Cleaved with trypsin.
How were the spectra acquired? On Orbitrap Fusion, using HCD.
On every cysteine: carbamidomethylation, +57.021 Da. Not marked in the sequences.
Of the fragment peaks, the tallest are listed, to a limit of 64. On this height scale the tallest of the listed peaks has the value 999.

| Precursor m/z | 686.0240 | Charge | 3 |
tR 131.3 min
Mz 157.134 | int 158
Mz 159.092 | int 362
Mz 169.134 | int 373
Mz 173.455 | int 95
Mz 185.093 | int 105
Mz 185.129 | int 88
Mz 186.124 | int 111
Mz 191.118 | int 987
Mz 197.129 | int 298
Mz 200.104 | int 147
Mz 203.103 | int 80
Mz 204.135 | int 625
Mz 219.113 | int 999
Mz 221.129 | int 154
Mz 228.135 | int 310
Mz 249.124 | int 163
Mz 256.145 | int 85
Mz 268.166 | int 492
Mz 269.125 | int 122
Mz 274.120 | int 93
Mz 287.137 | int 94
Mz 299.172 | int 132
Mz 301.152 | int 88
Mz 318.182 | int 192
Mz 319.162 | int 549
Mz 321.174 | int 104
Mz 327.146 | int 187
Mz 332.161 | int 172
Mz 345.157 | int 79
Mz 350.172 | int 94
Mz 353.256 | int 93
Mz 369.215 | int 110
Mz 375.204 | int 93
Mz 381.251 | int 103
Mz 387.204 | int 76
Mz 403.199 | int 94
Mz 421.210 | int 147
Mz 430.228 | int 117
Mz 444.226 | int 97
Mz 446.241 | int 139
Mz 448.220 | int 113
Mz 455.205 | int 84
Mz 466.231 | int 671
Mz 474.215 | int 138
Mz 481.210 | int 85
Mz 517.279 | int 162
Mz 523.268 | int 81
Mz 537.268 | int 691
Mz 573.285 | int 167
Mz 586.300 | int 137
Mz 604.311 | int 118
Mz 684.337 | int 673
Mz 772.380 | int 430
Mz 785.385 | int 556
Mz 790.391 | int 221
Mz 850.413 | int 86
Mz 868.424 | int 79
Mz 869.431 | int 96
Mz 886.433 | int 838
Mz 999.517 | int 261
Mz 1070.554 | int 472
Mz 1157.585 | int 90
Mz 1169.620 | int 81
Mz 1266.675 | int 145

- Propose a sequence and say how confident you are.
  * AFVQASWPVAITTFAFDGK: 99%

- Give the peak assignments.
  219.11 = b(2) | 191.12 = a(2) | 886.43 = y(8) | 537.27 = y(5) | 684.34 = y(6) | 466.23 = y(4) | 204.14 = y(2) | 785.39 = y(7) | 319.16 = y(3) | 268.17 = internal-PVA | 1070.55 = y(10) | 772.38 = b(7)-H2O | 169.13 = internal-PV-CO | 159.09 = imm(W) | 228.14 = internal-VQ | 197.13 = internal-PV | 999.52 = y(9) | 790.39 = b(7) | 318.18 = b(3) | 327.15 = internal-ASW-H2O | 332.16 = internal-TTF-H2O | 249.12 = internal-TF | 517.28 = b(5) | 157.13 = internal-AI-CO | 221.13 = internal-TF-CO | 200.10 = internal-QA | 421.21 = internal-TTFA | 1266.68 = y(12) | 446.24 = b(4) | 586.30 = b(6)-H2O | 299.17 = internal-VQA | 269.13 = internal-QAS-H2O | 604.31 = b(6) | 448.22 = y(4)-H2O | 186.12 = y(2)-H2O | 185.09 = internal-TT-H2O | 381.25 = internal-PVAI | 869.43 = b(8)-H2O | 287.14 = internal-QAS | 350.17 = internal-TTF | 375.20 = internal-FVQ | 274.12 = internal-SW | 301.15 = y(3)-H2O | 185.13 = internal-AI | 481.21 = internal-FAFD | 1169.62 = y(11) | 203.10 = internal-TT | 868.42 = y(8)-H2O | 345.16 = internal-ASW